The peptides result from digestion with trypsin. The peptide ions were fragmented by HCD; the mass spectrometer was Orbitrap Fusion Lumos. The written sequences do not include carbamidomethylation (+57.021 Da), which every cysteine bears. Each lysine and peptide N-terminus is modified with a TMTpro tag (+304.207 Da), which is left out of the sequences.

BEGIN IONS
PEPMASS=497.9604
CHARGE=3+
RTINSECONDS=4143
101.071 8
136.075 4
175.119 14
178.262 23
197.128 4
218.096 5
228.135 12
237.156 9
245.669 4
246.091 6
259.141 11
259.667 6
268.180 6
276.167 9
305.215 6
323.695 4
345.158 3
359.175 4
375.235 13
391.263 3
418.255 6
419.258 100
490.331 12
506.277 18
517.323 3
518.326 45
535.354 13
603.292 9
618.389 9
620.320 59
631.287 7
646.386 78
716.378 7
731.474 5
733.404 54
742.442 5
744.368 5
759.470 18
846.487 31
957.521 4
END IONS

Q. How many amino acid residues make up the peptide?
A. Residues: 10.

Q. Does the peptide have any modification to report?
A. No modifications to list.

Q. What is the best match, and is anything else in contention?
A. NVQILNMVTR, very strong, 99%

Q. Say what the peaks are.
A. y1 at 175.119, y2 at 276.167, y3 at 375.235, y4 at 506.277, y5 at 620.320, y6 at 733.404, y7 at 846.487, b1 at 419.258, b2 at 518.326, b3 at 646.386, b4 at 759.470, y2-NH3 at 259.141, y5-NH3 at 603.292, y6-NH3 at 716.378, y8-NH3 at 957.521, b4-NH3 at 742.442, a1 at 391.263, a2 at 490.331, a3 at 618.389, a4 at 731.474, int NM-CO at 218.096, int VQ at 228.135, int NM at 246.091, int NMV at 345.158, int LNM at 359.175, imm(Q) at 101.071, cleaved tag at 305.215

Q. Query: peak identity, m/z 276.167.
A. m/z 276.167 is y2: the last 2 residues (TR), charge 1+.

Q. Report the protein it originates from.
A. Mitochondrial import inner membrane translocase subunit Tim23 (Timm23, Q9WTQ8), residues 113 to 122.

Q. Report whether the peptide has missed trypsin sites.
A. Zero.

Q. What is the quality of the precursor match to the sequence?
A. Using the theoretical m/z of 497.9594, one obtains an error of +2.0 ppm.